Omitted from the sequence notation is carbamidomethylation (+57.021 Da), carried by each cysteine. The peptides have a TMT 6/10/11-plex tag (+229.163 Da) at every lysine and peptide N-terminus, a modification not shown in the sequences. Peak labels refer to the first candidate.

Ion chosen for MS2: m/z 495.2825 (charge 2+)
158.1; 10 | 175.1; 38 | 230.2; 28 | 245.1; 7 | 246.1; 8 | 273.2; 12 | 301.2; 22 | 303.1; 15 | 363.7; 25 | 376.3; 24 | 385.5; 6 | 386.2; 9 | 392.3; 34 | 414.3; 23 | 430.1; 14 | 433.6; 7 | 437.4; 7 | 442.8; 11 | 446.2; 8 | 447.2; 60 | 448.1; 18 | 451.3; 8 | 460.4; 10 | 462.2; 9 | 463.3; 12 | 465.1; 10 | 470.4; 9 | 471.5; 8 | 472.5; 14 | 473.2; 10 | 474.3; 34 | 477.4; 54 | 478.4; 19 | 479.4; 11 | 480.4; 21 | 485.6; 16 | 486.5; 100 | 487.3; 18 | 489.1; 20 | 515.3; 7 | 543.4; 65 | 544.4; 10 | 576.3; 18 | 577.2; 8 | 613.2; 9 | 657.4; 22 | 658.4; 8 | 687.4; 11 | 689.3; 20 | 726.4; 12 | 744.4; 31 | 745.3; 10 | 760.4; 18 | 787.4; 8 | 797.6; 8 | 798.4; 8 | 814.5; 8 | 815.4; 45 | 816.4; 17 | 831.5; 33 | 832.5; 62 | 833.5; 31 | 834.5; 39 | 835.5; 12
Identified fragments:
y1	175.1
y2	246.1
y4	447.2
y5	576.3
y6	689.3
b1	301.2
b2	414.3
b3	543.4
b4	657.4
b5	744.4
b6	815.4
y1-NH3	158.1
b5-H2O	726.4
b6-NH3	798.4
a1	273.2
a3	515.3
a6	787.4
p-H2O^2	486.5
y4 M+1	448.1
b3 M+1	544.4
y5 M+1	577.2
b4 M+1	658.4
b5 M+1	745.3
b6 M+1	816.4
First choice: AIENSAR
Reliability: secure
Modifications: only the fixed ones
Molecular formula: C38[13C]4H73N12[15N]O14
Matched intensity: 45%
Neutral mass: 988.550 Da
Order not shown by the fragments: none

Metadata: Derived from Homo sapiens. Protease: trypsin. The instrument in this experiment was Orbitrap Fusion; ions were fragmented by CID. Expect fragment mass errors of up to 0.5 m/z.